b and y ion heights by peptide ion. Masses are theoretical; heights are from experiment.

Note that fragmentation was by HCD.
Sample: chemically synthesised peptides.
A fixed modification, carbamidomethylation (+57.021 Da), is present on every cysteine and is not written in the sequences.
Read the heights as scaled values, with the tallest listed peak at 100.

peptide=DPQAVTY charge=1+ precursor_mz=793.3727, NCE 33
213.087 7% = b2; 283.129 6% = y2; 341.146 39% = b3; 412.183 100% = b4; 511.251 29% = b5;
612.299 7% = b6

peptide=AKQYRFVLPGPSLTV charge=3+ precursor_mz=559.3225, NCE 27
118.086 45% = y1; 200.139 9% = b2; 219.134 100% = y2; 328.198 3% = b3; 332.218 3% = y3;
447.253 9% = b7++; 503.795 32% = b8++; 516.303 2% = y5; 552.322 10% = b9++; 573.324 1% = y6;
580.832 35% = b10++; 629.359 8% = b11++; 647.362 2% = b5; 670.377 5% = y7; 672.875 99% = b12++;
729.417 70% = b13++; 779.941 40% = b14++; 794.431 1% = b6; 893.499 10% = b7; 1006.583 49% = b8;
1160.657 4% = b10; 1344.742 1% = b12

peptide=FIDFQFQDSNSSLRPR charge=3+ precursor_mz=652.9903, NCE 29
175.119 1% = y1; 261.160 9% = b2; 272.172 2% = y2; 376.187 9% = b3; 458.752 8% = y8++;
516.265 2% = y9++; 580.294 8% = y10++; 653.829 27% = y11++; 717.858 16% = y12++; 791.392 28% = y13++;
848.906 100% = y14++; 905.448 8% = y15++; 916.496 2% = y8

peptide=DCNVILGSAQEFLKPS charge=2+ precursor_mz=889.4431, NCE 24
203.103 100% = y2; 276.065 21% = b2; 331.198 58% = y3; 390.108 34% = b3; 444.282 11% = y4;
489.176 94% = b4; 591.350 13% = y5; 602.260 54% = b5; 715.344 39% = b6; 720.393 9% = y6;
772.366 10% = b7; 836.922 2% = b15++; 848.451 9% = y7; 859.398 8% = b8; 919.488 11% = y8;
930.435 5% = b9; 1006.520 14% = y9; 1058.494 5% = b10; 1063.542 82% = y10; 1176.626 56% = y11;
1187.536 9% = b11; 1289.710 39% = y12; 1334.604 9% = b12; 1388.778 2% = y13; 1447.689 13% = b13;
1575.784 2% = b14

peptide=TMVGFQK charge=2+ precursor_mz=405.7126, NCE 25
147.113 3% = y1; 233.095 31% = b2; 240.134 1% = y4++; 275.171 5% = y2; 289.668 2% = y5++;
332.164 2% = b3; 355.189 2% = y6++; 422.240 4% = y3; 479.261 34% = y4; 578.330 100% = y5;
709.370 11% = y6

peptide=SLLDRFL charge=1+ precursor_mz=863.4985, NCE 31
201.123 24% = b2; 279.170 13% = y2; 314.207 12% = b3; 429.234 10% = b4; 435.271 100% = y3;
550.298 9% = y4; 585.336 68% = b5; 732.404 12% = b6

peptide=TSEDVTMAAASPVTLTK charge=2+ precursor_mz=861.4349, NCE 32
147.113 14% = y1; 189.087 26% = b2; 248.160 16% = y2; 318.130 6% = b3; 361.245 18% = y3;
433.157 69% = b4; 462.292 40% = y4; 532.225 18% = b5; 633.273 3% = b6; 658.413 77% = y6;
745.445 60% = y7; 816.483 61% = y8; 887.520 72% = y9; 958.557 100% = y10; 1089.597 58% = y11;
1190.645 99% = y12; 1289.713 12% = y13; 1404.740 6% = y14

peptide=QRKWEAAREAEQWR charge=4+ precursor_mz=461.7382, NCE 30
175.119 24% = y1; 285.167 6% = b2; 300.174 6% = b4++; 361.198 15% = y2; 364.696 6% = b5++;
413.262 18% = b3; 452.565 3% = b11+++; 489.257 18% = y3; 523.262 27% = y8++; 558.781 100% = y9++;
572.629 9% = y13+++; 599.341 3% = b4; 613.823 9% = b10++; 618.299 3% = y4; 623.302 64% = y10++;
678.344 6% = b11++; 689.337 3% = y5; 716.342 9% = y11++; 742.374 3% = b12++

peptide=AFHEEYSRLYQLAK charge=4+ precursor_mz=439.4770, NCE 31
147.113 86% = y1; 218.150 67% = y2; 219.113 2% = b2; 331.234 33% = y3; 356.172 26% = b3;
368.224 2% = y6++; 446.274 7% = y7++; 459.293 4% = y4; 485.214 13% = b4; 489.790 43% = y8++;
510.730 38% = b8++; 512.932 100% = y12+++; 561.954 60% = y13+++; 567.272 33% = b9++; 571.322 38% = y9++;
614.257 26% = b5; 635.843 22% = y10++; 648.804 17% = b10++; 700.364 76% = y11++; 712.833 10% = b11++;
768.894 9% = y12++; 769.375 13% = b12++; 1133.537 2% = b9

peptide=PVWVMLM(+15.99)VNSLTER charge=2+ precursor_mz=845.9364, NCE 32
175.119 19% = y1; 197.128 80% = b2; 304.162 6% = y2; 383.208 100% = b3; 405.209 14% = y3;
482.276 59% = b4; 518.293 6% = y4; 539.782 2% = y9++; 605.325 12% = y5; 613.317 18% = b5;
719.368 35% = y6; 726.401 7% = b6; 818.437 44% = y7; 873.436 5% = b7; 965.472 42% = y8;
972.505 2% = b8; 1078.556 50% = y9; 1209.597 81% = y10; 1308.665 37% = y11; 1494.744 31% = y12